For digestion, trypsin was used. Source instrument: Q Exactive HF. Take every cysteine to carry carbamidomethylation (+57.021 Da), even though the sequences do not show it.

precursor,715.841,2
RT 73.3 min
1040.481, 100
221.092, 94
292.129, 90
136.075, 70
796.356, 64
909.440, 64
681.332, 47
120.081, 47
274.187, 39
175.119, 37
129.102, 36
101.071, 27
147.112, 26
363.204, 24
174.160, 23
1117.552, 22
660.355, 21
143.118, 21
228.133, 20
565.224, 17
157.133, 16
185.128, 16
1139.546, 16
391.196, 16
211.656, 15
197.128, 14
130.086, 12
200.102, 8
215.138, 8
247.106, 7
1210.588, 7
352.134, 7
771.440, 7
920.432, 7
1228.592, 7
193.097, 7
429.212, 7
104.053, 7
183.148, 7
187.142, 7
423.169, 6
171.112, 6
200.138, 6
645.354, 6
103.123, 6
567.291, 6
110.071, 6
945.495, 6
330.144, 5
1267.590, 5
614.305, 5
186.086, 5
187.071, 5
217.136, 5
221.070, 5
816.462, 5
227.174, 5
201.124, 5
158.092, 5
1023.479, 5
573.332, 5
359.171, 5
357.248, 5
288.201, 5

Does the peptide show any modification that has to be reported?
No, none.

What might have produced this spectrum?
YGAVMIDNSSAFR
Estimated probability: 0.99

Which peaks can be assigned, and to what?
104.05 immonium M | 120.08 immonium F | 136.08 immonium Y | 143.12 int. AV-CO | 158.09 y1-NH3 | 171.11 int. AV | 175.12 y1 | 193.10 a2 | 221.09 b2 | 228.13 int. GAV | 292.13 b3 | 359.17 int. GAVM | 363.20 a4 | 391.20 b4 | 567.29 y5 | 681.33 y6 | 796.36 y7 | 909.44 y8 | 1040.48 y9 | 1139.55 y10 | 1210.59 y11

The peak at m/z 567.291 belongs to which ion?
The peak at m/z 567.291 is assigned to y5, which represents the last 5 residues (SSAFR), charge 1+.

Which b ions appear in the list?
b2, b3 and b4.

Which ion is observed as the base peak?
The ion y9 gives the peak at m/z 1040.481; it corresponds to the last 9 residues (MIDNSSAFR), charge 1+.

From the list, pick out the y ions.
y1, y5, y6, y7, y8, y9, y10 and y11.